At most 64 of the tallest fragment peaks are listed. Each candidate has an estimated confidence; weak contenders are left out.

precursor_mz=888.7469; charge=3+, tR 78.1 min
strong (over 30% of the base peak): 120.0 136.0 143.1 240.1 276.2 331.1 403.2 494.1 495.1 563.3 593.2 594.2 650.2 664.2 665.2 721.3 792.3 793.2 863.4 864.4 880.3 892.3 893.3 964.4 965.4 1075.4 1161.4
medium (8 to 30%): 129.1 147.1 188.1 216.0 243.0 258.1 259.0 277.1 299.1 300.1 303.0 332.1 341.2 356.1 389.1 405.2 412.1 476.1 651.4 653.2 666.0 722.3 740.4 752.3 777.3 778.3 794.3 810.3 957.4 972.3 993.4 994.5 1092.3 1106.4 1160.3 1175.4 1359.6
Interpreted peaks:
ion	m/z
y1 +K	147.1
y2 +E	276.2
y3 +L	389.1
y5 +SS	563.3
y6 +S	650.2
y7 +A	721.3
y8 +A	792.3
y9 +A	863.4
y10 +T	964.4
y11 +Q	1092.3
b2 +[Carbamidomethyl]-LC[Carbamidomethyl]	331.1
b3 +Y	494.1
b4 +V	593.2
b5 +A	664.2
b6 +L	777.3
b16²⁺	972.3
y1-H2O	129.1
y2-H2O	258.1
a1	143.1
a2	303.0
y4 or b3-H2O	476.1
b7 or b14-H2O²⁺	892.3
F immonium	120.0
Y immonium	136.0
y6 isotope	651.4
b5 isotope	665.2
y7 isotope	722.3
y8 isotope	793.2
y9 isotope	864.4
y10 isotope	965.4
Ranked matches:
1. [Carbamidomethyl]-LC[Carbamidomethyl]YVALDFEQEM[Oxidation]QTAAASSSLEK - 0.90
Modified residues: carbamidomethylation on the N-terminus, carbamidomethylation on C2 and oxidation on M12
Precursor mass error: +3.5 ppm
Share of listed intensity explained: 61%
Backbone bonds with an ion: 15 of 22
Observed mass: 2663.219 Da

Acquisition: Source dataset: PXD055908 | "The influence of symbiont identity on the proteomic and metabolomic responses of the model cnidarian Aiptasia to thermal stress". The biological source of the sample is Exaiptasia diaphana. Sample conditions: material: host tissue fraction (symbionts removed). Cleaved with trypsin. Acquisition details: instrument Orbitrap Fusion Lumos, fragmentation HCD. The fragment scans are low resolution (about ±0.5 m/z).